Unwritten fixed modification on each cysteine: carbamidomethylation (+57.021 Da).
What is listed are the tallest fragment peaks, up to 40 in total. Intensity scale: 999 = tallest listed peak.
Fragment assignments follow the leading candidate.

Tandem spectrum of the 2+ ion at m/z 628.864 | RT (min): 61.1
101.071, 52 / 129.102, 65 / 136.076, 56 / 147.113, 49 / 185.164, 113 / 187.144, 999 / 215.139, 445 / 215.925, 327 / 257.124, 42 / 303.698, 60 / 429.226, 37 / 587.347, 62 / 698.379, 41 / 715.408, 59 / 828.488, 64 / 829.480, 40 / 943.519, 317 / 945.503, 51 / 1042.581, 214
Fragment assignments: 147.113 [y1], 587.347 [y5], 715.408 [y6], 828.488 [y7], 943.519 [y8], 1042.581 [y9], 215.139 [b2], 429.226 [b4], 129.102 [y1-H2O], 698.379 [y6-NH3], 187.144 [a2], 257.124 [internal-QQ], 101.071 [Imm-Q]
Possible sequences:
1) TLVDLQQQLAK | 0.99
Backbone bonds with an ion: 6 of 10 | Protein: Cytidylate kinase (cmk, Q8DV23) | Observed mass: 1255.713 Da | Order taken from the database: T1-L2, Q7-A10

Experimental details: Species of origin: Streptococcus mutans serotype C. Sample conditions: material: cytoplasmic membrane; medium: Terleckyj defined medium; genotype: sfp deletion. Digestion enzyme: trypsin. For these measurements the instrument was Q Exactive HF.